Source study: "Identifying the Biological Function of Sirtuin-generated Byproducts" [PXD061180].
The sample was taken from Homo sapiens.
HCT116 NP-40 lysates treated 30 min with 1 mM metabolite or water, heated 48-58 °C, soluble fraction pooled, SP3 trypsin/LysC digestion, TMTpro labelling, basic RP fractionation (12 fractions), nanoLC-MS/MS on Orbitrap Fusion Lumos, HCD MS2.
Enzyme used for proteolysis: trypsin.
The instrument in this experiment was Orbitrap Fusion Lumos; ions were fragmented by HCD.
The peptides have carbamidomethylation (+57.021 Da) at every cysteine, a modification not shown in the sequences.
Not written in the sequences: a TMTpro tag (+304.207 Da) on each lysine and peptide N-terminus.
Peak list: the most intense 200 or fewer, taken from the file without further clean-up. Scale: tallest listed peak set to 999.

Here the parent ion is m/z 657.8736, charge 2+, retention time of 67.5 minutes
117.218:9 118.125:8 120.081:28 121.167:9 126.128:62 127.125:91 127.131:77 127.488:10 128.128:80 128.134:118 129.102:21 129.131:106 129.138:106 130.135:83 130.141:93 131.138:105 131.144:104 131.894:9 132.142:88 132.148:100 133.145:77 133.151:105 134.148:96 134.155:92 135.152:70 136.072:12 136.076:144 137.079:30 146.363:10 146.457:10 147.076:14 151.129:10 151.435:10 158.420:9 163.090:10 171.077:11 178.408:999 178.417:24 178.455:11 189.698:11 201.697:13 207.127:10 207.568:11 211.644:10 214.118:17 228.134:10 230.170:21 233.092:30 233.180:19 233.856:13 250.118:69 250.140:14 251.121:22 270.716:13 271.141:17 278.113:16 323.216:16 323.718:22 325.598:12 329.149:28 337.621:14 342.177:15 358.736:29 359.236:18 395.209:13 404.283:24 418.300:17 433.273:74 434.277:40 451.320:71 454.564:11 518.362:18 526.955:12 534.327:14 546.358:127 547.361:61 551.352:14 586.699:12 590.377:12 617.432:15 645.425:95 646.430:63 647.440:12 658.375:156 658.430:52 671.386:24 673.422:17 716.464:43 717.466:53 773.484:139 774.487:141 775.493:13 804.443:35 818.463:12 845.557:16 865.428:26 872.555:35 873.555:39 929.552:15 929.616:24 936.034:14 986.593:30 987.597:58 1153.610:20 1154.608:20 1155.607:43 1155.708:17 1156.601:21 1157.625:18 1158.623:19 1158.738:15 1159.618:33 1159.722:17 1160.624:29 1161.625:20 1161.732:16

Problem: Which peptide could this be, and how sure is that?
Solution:
1. QIVAGVNYF, 0.99

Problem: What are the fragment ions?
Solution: 120.081: Imm-F, 126.128: tag reporter, 127.125: tag reporter, 127.131: tag reporter, 128.128: tag reporter, 128.134: tag reporter, 129.131: tag reporter, 129.138: tag reporter, 130.135: tag reporter, 130.141: tag reporter, 131.138: tag reporter, 131.144: tag reporter, 132.142: tag reporter, 132.148: tag reporter, 133.145: tag reporter, 133.151: tag reporter, 134.148: tag reporter, 134.155: tag reporter, 135.152: tag reporter, 136.076: Imm-Y, 137.079: Imm-Y iso1, 228.134: internal VAG, 271.141: internal GVN, 329.149: y2, 342.177: internal AGVN, 433.273: b1, 434.277: b1 iso1, 518.362: a2, 546.358: b2, 547.361: b2 iso1, 617.432: a3, 645.425: b3, 646.430: b3 iso1, 716.464: b4, 773.484: b5, 872.555: b6, 986.593: b7

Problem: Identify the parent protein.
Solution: Cystatin-C (CST3, P01034), residues 81 to 89.